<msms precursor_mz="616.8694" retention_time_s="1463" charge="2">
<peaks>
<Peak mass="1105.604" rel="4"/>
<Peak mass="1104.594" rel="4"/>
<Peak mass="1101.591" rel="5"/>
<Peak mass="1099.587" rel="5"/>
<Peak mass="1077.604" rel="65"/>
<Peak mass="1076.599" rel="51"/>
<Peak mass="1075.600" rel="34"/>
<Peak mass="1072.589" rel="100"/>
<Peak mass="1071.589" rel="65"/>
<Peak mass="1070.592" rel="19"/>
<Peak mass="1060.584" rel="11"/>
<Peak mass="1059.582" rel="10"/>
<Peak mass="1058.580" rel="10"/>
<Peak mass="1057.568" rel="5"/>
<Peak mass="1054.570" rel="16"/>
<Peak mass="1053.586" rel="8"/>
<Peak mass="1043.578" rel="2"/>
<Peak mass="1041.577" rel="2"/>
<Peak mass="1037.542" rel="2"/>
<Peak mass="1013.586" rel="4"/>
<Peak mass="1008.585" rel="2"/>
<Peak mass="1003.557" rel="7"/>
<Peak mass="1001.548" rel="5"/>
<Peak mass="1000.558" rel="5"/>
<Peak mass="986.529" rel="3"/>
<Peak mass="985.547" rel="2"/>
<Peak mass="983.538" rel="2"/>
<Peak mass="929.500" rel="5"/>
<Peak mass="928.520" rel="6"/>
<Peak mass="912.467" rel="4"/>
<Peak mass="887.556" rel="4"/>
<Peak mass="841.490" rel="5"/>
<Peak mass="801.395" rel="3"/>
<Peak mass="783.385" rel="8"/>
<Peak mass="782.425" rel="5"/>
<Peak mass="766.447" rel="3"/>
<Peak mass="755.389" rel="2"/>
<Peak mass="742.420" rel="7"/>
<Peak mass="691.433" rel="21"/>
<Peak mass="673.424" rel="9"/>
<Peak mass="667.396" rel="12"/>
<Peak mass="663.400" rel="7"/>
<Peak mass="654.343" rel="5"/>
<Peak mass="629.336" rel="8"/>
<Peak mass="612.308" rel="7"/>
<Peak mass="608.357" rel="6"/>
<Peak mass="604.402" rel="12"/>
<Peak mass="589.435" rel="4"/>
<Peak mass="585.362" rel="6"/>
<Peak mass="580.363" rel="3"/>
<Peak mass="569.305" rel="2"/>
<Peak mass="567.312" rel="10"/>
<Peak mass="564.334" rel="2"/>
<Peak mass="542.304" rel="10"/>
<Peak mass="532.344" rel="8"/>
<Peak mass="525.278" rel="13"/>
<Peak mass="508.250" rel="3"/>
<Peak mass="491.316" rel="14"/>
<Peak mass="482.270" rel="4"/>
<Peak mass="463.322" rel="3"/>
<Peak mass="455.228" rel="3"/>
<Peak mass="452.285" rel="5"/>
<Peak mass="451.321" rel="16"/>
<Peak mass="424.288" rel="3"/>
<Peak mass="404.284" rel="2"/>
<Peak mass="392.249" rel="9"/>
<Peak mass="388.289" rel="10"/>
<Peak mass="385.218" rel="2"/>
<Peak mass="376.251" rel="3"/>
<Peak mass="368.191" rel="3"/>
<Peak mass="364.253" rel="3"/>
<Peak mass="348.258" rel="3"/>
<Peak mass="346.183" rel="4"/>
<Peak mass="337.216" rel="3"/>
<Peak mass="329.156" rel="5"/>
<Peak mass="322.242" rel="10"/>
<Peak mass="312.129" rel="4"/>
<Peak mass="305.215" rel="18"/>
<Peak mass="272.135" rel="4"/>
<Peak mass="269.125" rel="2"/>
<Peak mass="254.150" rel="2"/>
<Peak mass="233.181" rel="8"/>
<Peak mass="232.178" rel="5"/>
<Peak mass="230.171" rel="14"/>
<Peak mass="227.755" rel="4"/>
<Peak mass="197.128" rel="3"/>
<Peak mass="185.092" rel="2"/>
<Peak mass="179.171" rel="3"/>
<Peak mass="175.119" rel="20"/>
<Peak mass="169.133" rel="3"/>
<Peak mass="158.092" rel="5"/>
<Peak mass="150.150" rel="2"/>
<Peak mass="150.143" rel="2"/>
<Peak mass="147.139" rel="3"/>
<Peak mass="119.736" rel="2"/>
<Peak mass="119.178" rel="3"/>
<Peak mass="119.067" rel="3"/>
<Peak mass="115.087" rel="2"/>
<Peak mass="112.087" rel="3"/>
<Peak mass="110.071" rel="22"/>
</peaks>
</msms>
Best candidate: [+304.2071]-SVISPVGNR
ID confidence: secure, 99%
Next best: none
Modified residues: a TMTpro tag on the N-terminus | Molecular formula: C47[13C]7H94N14[15N]2O16 | Calculated mass: 1231.7209 Da | Error: +2.7 ppm | Explained intensity: 21% | Cleavages seen: 6 of 8 | From protein: Periodic tryptophan protein 2 homolog (PWP2, Q15269) | Protein's organism: Homo sapiens | Termini: one end was not made by the enzyme
Matched peaks: 112.087: imm. R-NH3, 158.092: y1-NH3, 175.119: y1, 272.135: y2-NH3, 305.215: cleaved tag, 329.156: y3-NH3, 346.183: y3, 364.253: a1, 392.249: b1, 463.322: a2, 491.316: b2, 525.278: y5-NH3, 542.304: y5, 604.402: b3, 608.357: p-NH3^2+, 612.308: y6-NH3, 629.336: y6, 673.424: b4-H2O, 691.433: b4, 742.420: y7, 841.490: y8, 887.556: b6, 1041.577: b8-NH3

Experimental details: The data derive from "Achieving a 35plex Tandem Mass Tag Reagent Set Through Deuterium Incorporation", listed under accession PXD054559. The analysed material came from Homo sapiens. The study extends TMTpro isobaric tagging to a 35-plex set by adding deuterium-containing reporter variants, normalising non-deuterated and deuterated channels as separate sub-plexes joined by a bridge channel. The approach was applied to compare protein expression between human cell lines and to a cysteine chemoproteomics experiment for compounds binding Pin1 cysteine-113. Sample details: material: cells. Protein digestion was performed with trypsin. Acquired with HCD fragmentation.